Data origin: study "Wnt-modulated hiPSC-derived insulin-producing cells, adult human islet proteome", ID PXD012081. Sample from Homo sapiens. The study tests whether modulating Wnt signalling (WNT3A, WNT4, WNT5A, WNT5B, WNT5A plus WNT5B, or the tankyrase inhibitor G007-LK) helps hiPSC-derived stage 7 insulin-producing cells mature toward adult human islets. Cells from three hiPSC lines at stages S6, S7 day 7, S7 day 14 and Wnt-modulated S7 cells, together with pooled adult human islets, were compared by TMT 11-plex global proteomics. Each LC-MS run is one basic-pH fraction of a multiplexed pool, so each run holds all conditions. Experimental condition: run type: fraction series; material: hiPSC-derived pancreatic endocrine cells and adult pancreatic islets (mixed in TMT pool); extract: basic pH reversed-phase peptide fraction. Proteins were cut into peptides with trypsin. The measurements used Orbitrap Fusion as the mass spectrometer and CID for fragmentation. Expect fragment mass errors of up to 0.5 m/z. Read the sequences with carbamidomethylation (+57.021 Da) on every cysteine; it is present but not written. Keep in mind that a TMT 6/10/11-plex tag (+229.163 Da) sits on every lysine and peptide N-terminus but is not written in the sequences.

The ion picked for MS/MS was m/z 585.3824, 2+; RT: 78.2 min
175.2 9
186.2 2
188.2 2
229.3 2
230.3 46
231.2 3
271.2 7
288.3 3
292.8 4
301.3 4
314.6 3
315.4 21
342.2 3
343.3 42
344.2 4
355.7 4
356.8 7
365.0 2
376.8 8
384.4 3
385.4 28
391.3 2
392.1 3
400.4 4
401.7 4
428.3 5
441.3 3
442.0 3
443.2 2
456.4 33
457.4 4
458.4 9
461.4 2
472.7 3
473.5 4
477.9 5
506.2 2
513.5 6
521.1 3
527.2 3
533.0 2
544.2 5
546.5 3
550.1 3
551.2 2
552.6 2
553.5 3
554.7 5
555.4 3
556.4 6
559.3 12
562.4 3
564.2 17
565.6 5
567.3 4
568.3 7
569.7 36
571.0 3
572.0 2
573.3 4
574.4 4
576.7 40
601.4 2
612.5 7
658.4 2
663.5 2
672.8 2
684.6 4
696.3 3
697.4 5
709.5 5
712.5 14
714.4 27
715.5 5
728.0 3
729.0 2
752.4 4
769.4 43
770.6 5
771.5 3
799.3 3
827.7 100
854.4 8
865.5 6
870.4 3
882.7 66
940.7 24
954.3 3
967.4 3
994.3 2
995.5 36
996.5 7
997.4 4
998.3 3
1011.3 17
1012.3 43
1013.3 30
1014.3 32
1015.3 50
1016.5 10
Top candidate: IIQQGLIR - 98%
Modifications: only the fixed ones
Chemical formula: C50[13C]4H97N14[15N]O13
Monoisotopic mass: 1168.7495 Da
Error: +0.7 ppm
Share of listed intensity explained: 46%
Backbone bonds with an ion: 6 of 7
Order not shown by the fragments: none
Labelled peaks:
175.2: y1
271.2: y2-NH3
288.3: y2
315.4: a1
343.3: b1
428.3: a2
456.4: b2
457.4: b2 M+1
458.4: y4
556.4: a3
567.3: b3-NH3
576.7: precursor-H2O 2+
712.5: b4
714.4: y6
715.5: y6 M+1
769.4: b5
770.6: b5 M+1
827.7: y7
865.5: b6-NH3
882.7: b6
995.5: b7
996.5: b7 M+1